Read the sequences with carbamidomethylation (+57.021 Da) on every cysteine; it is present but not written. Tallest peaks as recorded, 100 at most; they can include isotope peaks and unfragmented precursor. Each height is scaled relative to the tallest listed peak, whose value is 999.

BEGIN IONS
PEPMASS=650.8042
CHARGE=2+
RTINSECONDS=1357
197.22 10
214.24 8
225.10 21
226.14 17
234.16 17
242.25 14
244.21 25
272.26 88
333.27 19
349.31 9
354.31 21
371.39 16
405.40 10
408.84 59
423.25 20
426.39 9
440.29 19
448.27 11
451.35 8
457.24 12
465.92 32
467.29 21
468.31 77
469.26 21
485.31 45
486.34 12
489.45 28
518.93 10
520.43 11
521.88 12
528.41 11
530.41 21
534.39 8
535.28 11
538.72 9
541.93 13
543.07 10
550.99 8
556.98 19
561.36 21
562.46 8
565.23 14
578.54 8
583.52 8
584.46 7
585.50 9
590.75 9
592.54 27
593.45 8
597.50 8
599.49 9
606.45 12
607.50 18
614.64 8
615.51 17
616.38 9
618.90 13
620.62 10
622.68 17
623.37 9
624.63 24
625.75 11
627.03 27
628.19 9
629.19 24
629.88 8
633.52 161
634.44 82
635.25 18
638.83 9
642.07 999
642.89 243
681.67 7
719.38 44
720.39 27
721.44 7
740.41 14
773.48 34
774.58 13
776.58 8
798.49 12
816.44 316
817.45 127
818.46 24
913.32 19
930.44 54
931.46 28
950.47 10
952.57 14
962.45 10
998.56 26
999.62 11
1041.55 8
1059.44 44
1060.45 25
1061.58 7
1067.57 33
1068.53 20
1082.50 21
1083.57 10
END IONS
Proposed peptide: QLENPPSSDGEK
Match probability: 0.99
Modifications: none
Error: -0.3 ppm
Share of listed intensity explained: 55%
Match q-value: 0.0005
From protein: Uncharacterized protein (A0A8W8NFL0)
Organism: Magallana gigas
Ions assigned: 225.10 is b2-NH3 | 354.31 is b3-NH3 | 408.84 is y8 2+ | 465.92 is y9 2+ | 467.29 is b4-H2O | 468.31 is b4-NH3 | 469.26 is b4-NH3 iso1 | 485.31 is b4 | 486.34 is b4 iso1 | 530.41 is y10 2+ | 642.07 is precursor-H2O 2+ | 719.38 is y7 | 720.39 is y7 iso1 | 816.44 is y8 | 817.45 is y8 iso1 | 930.44 is y9 | 931.46 is y9 iso1 | 1059.44 is y10 | 1060.45 is y10 iso1

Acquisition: This sample is of Magallana gigas origin. The sample: material: gill mitochondria; extract: phosphoprotein-enriched mitochondrial proteins. Proteins were digested with trypsin. Ions fragmented via CID. Expect fragment mass errors of up to 0.5 m/z.